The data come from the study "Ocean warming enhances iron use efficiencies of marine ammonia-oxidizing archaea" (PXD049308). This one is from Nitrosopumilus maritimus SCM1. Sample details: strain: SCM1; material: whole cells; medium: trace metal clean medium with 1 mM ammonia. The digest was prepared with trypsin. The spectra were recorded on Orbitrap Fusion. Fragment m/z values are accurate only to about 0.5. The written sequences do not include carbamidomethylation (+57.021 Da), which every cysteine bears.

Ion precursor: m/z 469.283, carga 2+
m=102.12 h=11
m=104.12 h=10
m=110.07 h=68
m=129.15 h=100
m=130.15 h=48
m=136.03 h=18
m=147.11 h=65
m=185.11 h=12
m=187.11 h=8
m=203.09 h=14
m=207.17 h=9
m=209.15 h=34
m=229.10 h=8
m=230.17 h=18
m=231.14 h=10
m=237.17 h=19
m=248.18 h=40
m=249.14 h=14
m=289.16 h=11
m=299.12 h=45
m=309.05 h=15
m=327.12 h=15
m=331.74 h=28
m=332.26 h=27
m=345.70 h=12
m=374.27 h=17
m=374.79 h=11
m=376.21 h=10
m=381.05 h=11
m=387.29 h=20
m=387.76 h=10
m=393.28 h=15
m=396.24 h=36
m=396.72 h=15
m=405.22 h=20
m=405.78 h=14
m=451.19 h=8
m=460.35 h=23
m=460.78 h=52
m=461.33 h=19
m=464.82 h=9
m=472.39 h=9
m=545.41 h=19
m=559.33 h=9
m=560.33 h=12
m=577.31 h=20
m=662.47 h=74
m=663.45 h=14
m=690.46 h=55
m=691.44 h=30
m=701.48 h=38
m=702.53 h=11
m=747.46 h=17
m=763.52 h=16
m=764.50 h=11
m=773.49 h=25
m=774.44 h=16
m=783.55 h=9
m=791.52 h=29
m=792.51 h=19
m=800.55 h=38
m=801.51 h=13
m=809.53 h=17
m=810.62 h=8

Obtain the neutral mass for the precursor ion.
Neutral mass: 936.551 Da; formula: (m/z − 1.00728) × 2.

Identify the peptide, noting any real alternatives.
HVRPSITK
Posterior probability: 99%
Lower-ranked matches: none in contention

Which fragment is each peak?
y1-H2O at 129.15; y1 at 147.11; a2 at 209.15; y2-H2O at 230.17; b2 at 237.17; y2 at 248.18; b3-NH3 at 376.21; b3 at 393.28; b7++ at 396.24; prec-H2O++ at 460.35; b4-H2O at 472.39; y5 at 545.41; b5-H2O at 559.33; b5-NH3 at 560.33; b5 at 577.31; b6 at 690.46; b6 isotope at 691.44; y6 at 701.48; y6 isotope at 702.53; b7-H2O at 773.49; y7-NH3 at 783.55; b7 at 791.52; y7 at 800.55; y7 isotope at 801.51

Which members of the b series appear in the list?
b2, b3, b5, b6 and b7.

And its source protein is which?
AAA family ATPase, CDC48 subfamily (Nmar_1223, A9A5W4), residues 687 to 694.

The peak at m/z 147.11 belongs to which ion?
m/z: 147.11 | Ion: y1 | Description: the last residue (K), charge 1+